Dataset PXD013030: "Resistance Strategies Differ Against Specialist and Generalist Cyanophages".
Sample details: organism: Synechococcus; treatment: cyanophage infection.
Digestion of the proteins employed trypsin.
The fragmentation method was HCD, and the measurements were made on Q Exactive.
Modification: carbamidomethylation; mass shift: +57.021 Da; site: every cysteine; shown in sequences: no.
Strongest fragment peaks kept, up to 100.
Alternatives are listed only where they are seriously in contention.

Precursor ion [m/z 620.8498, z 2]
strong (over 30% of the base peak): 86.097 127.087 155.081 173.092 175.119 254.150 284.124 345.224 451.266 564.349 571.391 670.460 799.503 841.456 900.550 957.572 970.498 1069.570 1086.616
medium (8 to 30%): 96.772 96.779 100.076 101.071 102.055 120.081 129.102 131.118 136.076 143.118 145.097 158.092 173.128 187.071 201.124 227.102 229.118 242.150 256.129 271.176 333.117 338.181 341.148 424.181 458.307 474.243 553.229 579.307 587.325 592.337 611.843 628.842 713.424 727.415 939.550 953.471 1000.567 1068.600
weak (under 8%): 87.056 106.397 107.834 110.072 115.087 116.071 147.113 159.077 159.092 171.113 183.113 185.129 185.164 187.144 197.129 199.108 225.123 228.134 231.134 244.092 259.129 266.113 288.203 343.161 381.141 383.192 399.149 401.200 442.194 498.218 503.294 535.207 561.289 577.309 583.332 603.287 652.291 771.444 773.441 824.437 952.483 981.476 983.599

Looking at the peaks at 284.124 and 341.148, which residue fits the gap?
A gap of 57.024 fits glycine (G), residue mass 57.021.

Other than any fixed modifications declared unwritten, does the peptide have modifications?
None.

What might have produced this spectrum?
  GPEGTEVILGLR (near certain, 99%)

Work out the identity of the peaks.
175.119 -> y1, 288.203 -> y2, 345.224 -> y3, 458.307 -> y4, 571.391 -> y5, 670.460 -> y6, 799.503 -> y7, 900.550 -> y8, 957.572 -> y9, 1086.616 -> y10, 592.337 -> y11(2+), 155.081 -> b2, 284.124 -> b3, 341.148 -> b4, 442.194 -> b5, 158.092 -> y1-17, 271.176 -> y2-17, 1068.600 -> y10-18, 583.332 -> y11-18(2+), 266.113 -> b3-18, 424.181 -> b5-18, 553.229 -> b6-18, 652.291 -> b7-18, 127.087 -> a2, 256.129 -> a3, 611.843 -> precursor-18(2+), 143.118 -> int(LG-28), 159.077 -> int(GT), 171.113 -> int(LG), 187.071 -> int(EG), 199.108 -> int(PE-28), 201.124 -> int(EV-28), 227.102 -> int(PE), 229.118 -> int(EV), 86.097 -> immonium L/I, 102.055 -> immonium E

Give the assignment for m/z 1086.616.
The signal at m/z 1086.616 corresponds to y10, namely the last 10 residues (EGTEVILGLR), charge 1+.

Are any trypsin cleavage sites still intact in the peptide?
Zero.

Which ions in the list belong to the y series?
y1, y2, y3, y4, y5, y6, y7, y8, y9, y10 and y11.